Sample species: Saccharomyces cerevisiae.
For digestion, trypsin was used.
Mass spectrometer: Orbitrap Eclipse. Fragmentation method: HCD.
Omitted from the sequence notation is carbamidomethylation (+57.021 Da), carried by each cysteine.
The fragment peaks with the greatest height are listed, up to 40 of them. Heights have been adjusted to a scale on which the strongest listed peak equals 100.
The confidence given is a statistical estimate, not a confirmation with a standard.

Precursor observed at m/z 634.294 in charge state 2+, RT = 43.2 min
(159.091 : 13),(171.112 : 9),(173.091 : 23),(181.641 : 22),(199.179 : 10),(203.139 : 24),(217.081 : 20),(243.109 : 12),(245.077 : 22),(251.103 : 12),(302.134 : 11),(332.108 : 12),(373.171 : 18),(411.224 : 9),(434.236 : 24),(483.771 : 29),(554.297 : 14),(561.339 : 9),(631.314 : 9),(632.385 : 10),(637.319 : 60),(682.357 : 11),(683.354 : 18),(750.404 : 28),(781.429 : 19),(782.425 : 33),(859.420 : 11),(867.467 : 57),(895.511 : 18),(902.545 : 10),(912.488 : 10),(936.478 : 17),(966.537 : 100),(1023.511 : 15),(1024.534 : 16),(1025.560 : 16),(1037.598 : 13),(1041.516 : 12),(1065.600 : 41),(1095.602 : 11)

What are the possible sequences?
- DESWLPETYK (very high)

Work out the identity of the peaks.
[(159.091, "imm. W"), (217.081, "a2+"), (245.077, "b2+"), (332.108, "b3+"), (411.224, "y3+"), (637.319, "y5+"), (750.404, "y6+"), (936.478, "y7+"), (1023.511, "y8+")]